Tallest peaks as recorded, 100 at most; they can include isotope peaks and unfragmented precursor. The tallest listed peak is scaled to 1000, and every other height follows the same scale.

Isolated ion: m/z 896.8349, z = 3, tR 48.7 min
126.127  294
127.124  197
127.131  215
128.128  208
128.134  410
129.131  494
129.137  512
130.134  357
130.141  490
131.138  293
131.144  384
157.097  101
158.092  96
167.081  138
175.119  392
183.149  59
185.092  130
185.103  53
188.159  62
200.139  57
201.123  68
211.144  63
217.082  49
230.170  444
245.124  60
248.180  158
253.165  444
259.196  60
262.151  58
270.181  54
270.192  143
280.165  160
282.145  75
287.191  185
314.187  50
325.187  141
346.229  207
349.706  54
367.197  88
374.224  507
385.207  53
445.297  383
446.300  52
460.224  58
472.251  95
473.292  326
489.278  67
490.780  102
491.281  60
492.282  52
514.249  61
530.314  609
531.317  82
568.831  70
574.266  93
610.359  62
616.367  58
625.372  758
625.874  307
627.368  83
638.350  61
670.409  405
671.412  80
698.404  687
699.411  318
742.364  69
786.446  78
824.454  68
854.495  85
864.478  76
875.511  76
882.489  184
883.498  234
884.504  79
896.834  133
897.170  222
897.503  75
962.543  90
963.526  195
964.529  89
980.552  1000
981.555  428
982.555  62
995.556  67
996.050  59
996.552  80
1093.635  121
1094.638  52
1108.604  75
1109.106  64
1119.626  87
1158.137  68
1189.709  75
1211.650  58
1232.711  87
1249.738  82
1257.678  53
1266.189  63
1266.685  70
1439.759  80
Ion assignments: y1 +R 175.119 | y2 +S 262.151 | y4 +NL 489.278 | y7 +SPI 786.446 | y8 +P 883.498 | y9 +P 980.552 | y9++ 490.780 | y10++ +R 568.831 | y11 +L 1249.738 | y11++ 625.372 | y21++ 1108.604 | y22++ +V 1158.137 | b1 +(+229.16)-G 287.191 | b2 +S 374.224 | b3 +V 473.292 | b4 +G 530.314 | b5 +P 627.368 | b6 +A 698.404 | b8 +PS 882.489 | b11 +LSE 1211.650 | b13 +LD 1439.759 | y1-NH3 158.092 | y2-NH3 245.124 | y4-NH3 472.251 | y9-H2O 962.543 | y9-NH3 963.526 | y10-NH3 1119.626 | y11-NH3 1232.711 | y11-H2O++ 616.367 | b8-H2O 864.478 | a1 259.196 | a2 346.229 | a3 445.297 | a6 670.409 | a8 854.495 | precursor+++ 896.834 | VG internal 157.097 | PS-H2O internal 167.081 | PI-CO internal 183.149 | PS internal 185.092 | SL internal 201.123 | PI internal 211.144 | SE internal 217.082 | LR internal 270.192 | PPS internal 282.145 | PIN internal 325.187 | PSLS internal 385.207 | PPSPI internal 492.282 | PSLSE internal 514.249 | cleaved tag 230.170 | reporter ion 126.127 | reporter ion 127.124 | reporter ion 127.131 | reporter ion 128.128 | reporter ion 128.134 | reporter ion 129.131 | reporter ion 129.137 | reporter ion 130.134 | reporter ion 130.141 | reporter ion 131.138 | reporter ion 131.144 | a3 M+1 446.300 | y9++ M+1 491.281 | b4 M+1 531.317 | y11++ M+1 625.874 | a6 M+1 671.412 | b6 M+1 699.411 | y8 M+1 884.504 | precursor+++ M+1 897.170 | precursor+++ M+2 897.503 | y9-NH3 M+1 964.529 | y9 M+1 981.555 | y9 M+2 982.555 | y21++ M+1 1109.106
Putative IDs:
1. (+229.16)-GSVGPAPSLSELDLRPPSPINLSR - 0.99
Modifications: a TMT 6/10/11-plex tag on the N-terminus; Elemental formula: C115[13C]4H199N32[15N]O37; Bonds covered: 16 of 23; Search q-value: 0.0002; Protein: Proline-rich transmembrane protein 3 (Prrt3, D3ZWQ0); Location: 787-810

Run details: Origin (species): Rattus norvegicus. Sample conditions: material: whole brain. For digestion, trypsin was used. Instrument: Orbitrap Fusion; fragmentation: HCD.